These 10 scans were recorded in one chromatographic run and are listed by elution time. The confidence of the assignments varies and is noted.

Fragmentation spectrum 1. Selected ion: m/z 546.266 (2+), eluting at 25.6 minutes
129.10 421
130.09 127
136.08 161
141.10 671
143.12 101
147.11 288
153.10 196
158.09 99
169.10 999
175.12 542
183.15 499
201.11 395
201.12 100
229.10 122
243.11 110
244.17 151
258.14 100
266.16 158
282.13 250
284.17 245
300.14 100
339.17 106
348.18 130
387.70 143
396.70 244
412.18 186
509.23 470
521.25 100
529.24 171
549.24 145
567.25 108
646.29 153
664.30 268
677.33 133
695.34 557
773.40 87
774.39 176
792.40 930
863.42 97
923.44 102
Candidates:
#1 APMPPAQDHK (confidence 90%)
Mods: none
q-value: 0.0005
Source protein: Trifunctional purine biosynthetic protein adenosine-3 (GART, P22102)
Position in protein: 210-219
Protein's organism: Homo sapiens
Specificity: one end was not made by the enzyme
Peak annotations:
| m/z | ion |
|---|---|
| 147.11 | y1 |
| 284.17 | y2 |
| 695.34 | y6 |
| 348.18 | y6++ |
| 792.40 | y7 |
| 396.70 | y7++ |
| 923.44 | y8 |
| 169.10 | b2 |
| 300.14 | b3 |
| 129.10 | y1-H2O |
| 130.09 | y1-NH3 |
| 266.16 | y2-H2O |
| 677.33 | y6-H2O |
| 339.17 | y6-H2O++ |
| 774.39 | y7-H2O |
| 387.70 | y7-H2O++ |
| 282.13 | b3-H2O |
| 141.10 | a2 |
| 201.11 | internal PM-CO |
| 229.10 | internal PM |
| 412.18 | internal PAQD |
| 509.23 | internal PPAQD |
| 549.24 | internal PAQDH |
| 646.29 | internal PPAQDH |

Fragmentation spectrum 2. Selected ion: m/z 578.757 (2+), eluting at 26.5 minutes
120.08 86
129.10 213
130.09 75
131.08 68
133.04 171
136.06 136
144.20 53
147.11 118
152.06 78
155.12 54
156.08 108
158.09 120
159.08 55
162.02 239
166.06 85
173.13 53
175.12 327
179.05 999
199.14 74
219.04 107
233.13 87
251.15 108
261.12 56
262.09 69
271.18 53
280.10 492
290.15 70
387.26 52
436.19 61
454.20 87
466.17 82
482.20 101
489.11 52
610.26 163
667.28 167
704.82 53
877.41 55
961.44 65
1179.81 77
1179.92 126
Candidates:
#1 GTEGHQGPLTC[Carbamidomethyl] (confidence 99%)
Mods: carbamidomethylation on C11
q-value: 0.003
Source protein: Angio-associated migratory cell protein (AAMP, Q13685)
Position in protein: 255-265
Protein's organism: Homo sapiens
Specificity: one end was not made by the enzyme
Peak annotations:
| m/z | ion |
|---|---|
| 179.05 | y1 |
| 280.10 | y2 |
| 159.08 | b2 |
| 482.20 | b5 |
| 610.26 | b6 |
| 667.28 | b7 |
| 877.41 | b9 |
| 262.09 | y2-H2O |
| 961.44 | b10-NH3 |
| 131.08 | a2 |
| 454.20 | a5 |
| 133.04 | C(cam) immonium |

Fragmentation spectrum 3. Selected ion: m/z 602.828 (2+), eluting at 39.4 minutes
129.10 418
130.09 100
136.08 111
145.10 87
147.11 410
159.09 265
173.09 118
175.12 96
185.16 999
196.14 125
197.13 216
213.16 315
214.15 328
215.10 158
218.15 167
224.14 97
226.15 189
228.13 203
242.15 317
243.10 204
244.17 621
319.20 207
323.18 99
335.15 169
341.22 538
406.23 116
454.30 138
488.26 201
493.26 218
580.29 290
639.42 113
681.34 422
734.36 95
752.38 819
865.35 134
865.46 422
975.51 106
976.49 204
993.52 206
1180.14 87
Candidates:
#1 [Delta:H(2)C(2)]-ESWHGKPLPK (confidence 65%)
Peak annotations:
| m/z | ion |
|---|---|
| 147.11 | y1 |
| 244.17 | y2 |
| 454.30 | y4 |
| 639.42 | y6 |
| 243.10 | b2 |
| 129.10 | y1-H2O |
| 130.09 | y1-NH3 |
| 226.15 | y2-H2O |
| 215.10 | a2 |
| 159.09 | W immonium |

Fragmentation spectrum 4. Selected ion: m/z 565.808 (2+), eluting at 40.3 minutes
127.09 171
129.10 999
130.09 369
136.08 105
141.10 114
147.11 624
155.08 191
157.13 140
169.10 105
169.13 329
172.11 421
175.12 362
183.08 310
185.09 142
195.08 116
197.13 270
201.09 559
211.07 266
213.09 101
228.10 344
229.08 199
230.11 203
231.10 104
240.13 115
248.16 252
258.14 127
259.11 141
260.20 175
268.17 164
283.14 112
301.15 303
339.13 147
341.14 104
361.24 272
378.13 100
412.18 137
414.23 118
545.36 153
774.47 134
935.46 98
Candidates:
#1 [Delta:H(2)C(2)]-DSQTQAILTK (confidence 80%)
Peak annotations:
| m/z | ion |
|---|---|
| 147.11 | y1 |
| 248.16 | y2 |
| 361.24 | y3 |
| 545.36 | y5 |
| 774.47 | y7 |
| 229.08 | b2 |
| 129.10 | y1-H2O |
| 130.09 | y1-NH3 |
| 211.07 | b2-H2O |
| 339.13 | b3-H2O |
| 201.09 | a2 |
| 283.14 | internal TQA-H2O |
| 301.15 | internal TQA |
| 414.23 | internal TQAI |

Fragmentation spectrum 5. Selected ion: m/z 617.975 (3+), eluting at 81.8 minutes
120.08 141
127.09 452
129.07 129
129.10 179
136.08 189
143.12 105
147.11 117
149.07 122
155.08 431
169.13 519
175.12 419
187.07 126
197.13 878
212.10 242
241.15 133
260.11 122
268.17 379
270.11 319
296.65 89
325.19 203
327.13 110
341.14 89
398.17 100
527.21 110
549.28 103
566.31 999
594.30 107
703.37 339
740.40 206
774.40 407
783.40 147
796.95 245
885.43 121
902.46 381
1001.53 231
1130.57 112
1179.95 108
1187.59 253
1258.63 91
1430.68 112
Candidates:
#1 [Delta:H(2)C(2)]-LGAGPGDAGEVQAHPFFR (confidence 90%)
Mods: an acetaldehyde adduct on the N-terminus
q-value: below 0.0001
Source protein: Ribosomal protein S6 kinase beta-1 (RPS6KB1, P23443)
Position in protein: 336-353
Protein's organism: Homo sapiens
Peak annotations:
| m/z | ion |
|---|---|
| 175.12 | y1 |
| 566.31 | y4 |
| 703.37 | y5 |
| 774.40 | y6 |
| 902.46 | y7 |
| 1001.53 | y8 |
| 1130.57 | y9 |
| 1187.59 | y10 |
| 1258.63 | y11 |
| 1430.68 | y13 |
| 197.13 | b2 |
| 268.17 | b3 |
| 325.19 | b4 |
| 549.28 | y4-NH3 |
| 885.43 | y7-NH3 |
| 169.13 | a2 |
| 127.09 | internal GP-CO |
| 129.07 | internal GA |
| 155.08 | internal GP |
| 187.07 | internal DA |
| 212.10 | internal GPG |
| 270.11 | internal PGD |
| 327.13 | internal GPGD |
| 341.14 | internal PGDA |
| 398.17 | internal PGDAG |
| 527.21 | internal PGDAGE |
| 120.08 | F immonium |

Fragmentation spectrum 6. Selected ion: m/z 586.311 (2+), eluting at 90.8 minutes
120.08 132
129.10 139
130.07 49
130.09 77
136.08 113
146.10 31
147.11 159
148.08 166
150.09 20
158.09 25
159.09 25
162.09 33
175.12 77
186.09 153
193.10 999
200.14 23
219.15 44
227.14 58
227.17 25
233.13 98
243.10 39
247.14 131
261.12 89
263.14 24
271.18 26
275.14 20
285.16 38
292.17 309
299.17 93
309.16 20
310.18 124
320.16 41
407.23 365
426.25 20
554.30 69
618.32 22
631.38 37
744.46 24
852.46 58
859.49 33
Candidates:
#1 [Carbamidomethyl]-YVANIFPYK (confidence 60%)
#2 [Carbamidomethyl]-YVANLFPYK (confidence 10%)
Leucine and isoleucine cannot be told apart here.
Peak annotations (best match):
| m/z | ion |
|---|---|
| 147.11 | y1 |
| 310.18 | y2 |
| 407.23 | y3 |
| 554.30 | y4 |
| 852.46 | y7 |
| 320.16 | b2 |
| 618.32 | b5 |
| 129.10 | y1-H2O |
| 130.09 | y1-NH3 |
| 193.10 | a1 |
| 292.17 | a2 |
| 158.09 | internal AN-CO |
| 186.09 | internal AN |
| 233.13 | internal PY-CO |
| 261.12 | internal PY |
| 285.16 | internal VAN |
| 299.17 | internal ANI |
| 120.08 | F immonium |
| 136.08 | Y immonium |

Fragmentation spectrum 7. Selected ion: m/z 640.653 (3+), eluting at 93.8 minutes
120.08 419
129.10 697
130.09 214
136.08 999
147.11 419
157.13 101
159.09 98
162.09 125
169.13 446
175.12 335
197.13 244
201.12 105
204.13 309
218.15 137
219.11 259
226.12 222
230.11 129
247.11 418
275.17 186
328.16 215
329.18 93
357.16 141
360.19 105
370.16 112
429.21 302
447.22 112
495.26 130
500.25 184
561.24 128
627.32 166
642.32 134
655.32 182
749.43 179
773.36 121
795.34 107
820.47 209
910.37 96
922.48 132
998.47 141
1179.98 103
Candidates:
#1 [Delta:H(2)C(2)]-YGLSAHPVAPQMFGYAGK (confidence 90%)
Mods: an acetaldehyde adduct on the N-terminus
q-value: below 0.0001
Source protein: Sterol carrier protein 2 (SCP2, P22307)
Position in protein: 151-168
Protein's organism: Homo sapiens
Peak annotations:
| m/z | ion |
|---|---|
| 147.11 | y1 |
| 204.13 | y2 |
| 275.17 | y3 |
| 495.26 | y5 |
| 642.32 | y6 |
| 773.36 | y7 |
| 998.47 | y9 |
| 247.11 | b2 |
| 360.19 | b3 |
| 447.22 | b4 |
| 655.32 | b6 |
| 328.16 | b6++ |
| 922.48 | b9 |
| 129.10 | y1-H2O |
| 130.09 | y1-NH3 |
| 429.21 | b4-H2O |
| 500.25 | b5-H2O |
| 162.09 | a1 |
| 219.11 | a2 |
| 627.32 | a6 |
| 169.13 | internal PV-CO |
| 197.13 | internal PV |
| 201.12 | internal LS |
| 226.12 | internal PQ |
| 329.18 | internal GLSA |
| 357.16 | internal PQM |
| 561.24 | internal PQMFG |
| 120.08 | F immonium |
| 136.08 | Y immonium |

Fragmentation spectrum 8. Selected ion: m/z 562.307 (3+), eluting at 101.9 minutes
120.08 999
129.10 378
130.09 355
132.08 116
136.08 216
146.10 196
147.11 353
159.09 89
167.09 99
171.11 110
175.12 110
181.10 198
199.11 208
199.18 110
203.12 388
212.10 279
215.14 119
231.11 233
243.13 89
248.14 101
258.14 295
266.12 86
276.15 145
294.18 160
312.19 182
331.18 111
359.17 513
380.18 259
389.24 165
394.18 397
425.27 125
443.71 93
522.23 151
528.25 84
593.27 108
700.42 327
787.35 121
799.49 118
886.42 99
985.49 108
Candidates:
#1 [Delta:H(2)C(2)]-FGQYAGHVVPTILEK (confidence 90%)
Mods: an acetaldehyde adduct on the N-terminus
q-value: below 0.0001
Source protein: Cytoskeleton-associated protein 5 (CKAP5, Q14008)
Position in protein: 355-369
Protein's organism: Homo sapiens
Peak annotations:
| m/z | ion |
|---|---|
| 147.11 | y1 |
| 276.15 | y2 |
| 389.24 | y3 |
| 700.42 | y6 |
| 799.49 | y7 |
| 231.11 | b2 |
| 359.17 | b3 |
| 522.23 | b4 |
| 593.27 | b5 |
| 787.35 | b7 |
| 394.18 | b7++ |
| 886.42 | b8 |
| 443.71 | b8++ |
| 985.49 | b9 |
| 129.10 | y1-H2O |
| 130.09 | y1-NH3 |
| 258.14 | y2-H2O |
| 146.10 | a1 |
| 203.12 | a2 |
| 331.18 | a3 |
| 171.11 | internal PT-CO |
| 181.10 | internal PT-H2O |
| 199.11 | internal PT |
| 215.14 | internal TI |
| 243.13 | internal LE |
| 266.12 | internal AGH |
| 294.18 | internal PTI-H2O |
| 312.19 | internal PTI |
| 425.27 | internal PTIL |
| 120.08 | F immonium |
| 136.08 | Y immonium |

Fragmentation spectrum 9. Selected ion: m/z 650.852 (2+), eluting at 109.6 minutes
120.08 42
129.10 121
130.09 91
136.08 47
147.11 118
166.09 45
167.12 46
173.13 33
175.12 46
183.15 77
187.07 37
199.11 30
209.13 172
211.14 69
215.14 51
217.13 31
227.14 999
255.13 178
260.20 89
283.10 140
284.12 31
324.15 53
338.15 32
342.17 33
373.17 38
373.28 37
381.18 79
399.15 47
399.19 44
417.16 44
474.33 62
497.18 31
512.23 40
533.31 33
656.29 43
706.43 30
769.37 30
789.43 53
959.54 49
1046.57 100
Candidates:
#1 [Delta:H(2)C(2)]-DLSGLDAETLLK (confidence 85%)
Mods: an acetaldehyde adduct on the N-terminus
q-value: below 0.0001
Source protein: Tyrosine-protein phosphatase non-receptor type 6 (PTPN6, P29350)
Position in protein: 8-19
Protein's organism: Homo sapiens
Peak annotations:
| m/z | ion |
|---|---|
| 147.11 | y1 |
| 260.20 | y2 |
| 373.28 | y3 |
| 474.33 | y4 |
| 789.43 | y7 |
| 959.54 | y9 |
| 1046.57 | y10 |
| 255.13 | b2 |
| 342.17 | b3 |
| 399.19 | b4 |
| 129.10 | y1-H2O |
| 130.09 | y1-NH3 |
| 324.15 | b3-H2O |
| 381.18 | b4-H2O |
| 227.14 | a2 |
| 187.07 | internal DA |
| 215.14 | internal TL |
| 373.17 | internal SGLD |
| 417.16 | internal DAET |

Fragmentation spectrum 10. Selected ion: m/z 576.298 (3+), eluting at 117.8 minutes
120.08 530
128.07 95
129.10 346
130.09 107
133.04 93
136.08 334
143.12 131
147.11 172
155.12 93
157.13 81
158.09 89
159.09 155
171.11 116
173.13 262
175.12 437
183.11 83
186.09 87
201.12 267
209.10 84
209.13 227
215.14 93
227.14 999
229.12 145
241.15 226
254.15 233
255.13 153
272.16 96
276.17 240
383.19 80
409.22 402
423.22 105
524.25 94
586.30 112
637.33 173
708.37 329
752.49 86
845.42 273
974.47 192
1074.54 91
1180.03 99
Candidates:
#1 [Delta:H(2)C(2)]-DLQGLTVEHAIDSFR (confidence 85%)
Mods: an acetaldehyde adduct on the N-terminus
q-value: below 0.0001
Source protein: U4/U6.U5 tri-snRNP-associated protein 1 (SART1, O43290)
Position in protein: 253-267
Protein's organism: Homo sapiens
Peak annotations:
| m/z | ion |
|---|---|
| 175.12 | y1 |
| 409.22 | y3 |
| 524.25 | y4 |
| 637.33 | y5 |
| 708.37 | y6 |
| 845.42 | y7 |
| 423.22 | y7++ |
| 974.47 | y8 |
| 255.13 | b2 |
| 383.19 | b3 |
| 158.09 | y1-NH3 |
| 227.14 | a2 |
| 143.12 | internal GL-CO |
| 171.11 | internal GL |
| 173.13 | internal TV-CO |
| 183.11 | internal TV-H2O |
| 186.09 | internal QG |
| 201.12 | internal TV |
| 209.10 | internal HA |
| 215.14 | internal LT |
| 229.12 | internal VE |
| 254.15 | internal GLT-H2O |
| 272.16 | internal GLT |
| 120.08 | F immonium |

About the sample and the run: Sample from Homo sapiens. Protein digestion was performed with trypsin. Setup: Q Exactive HF, HCD.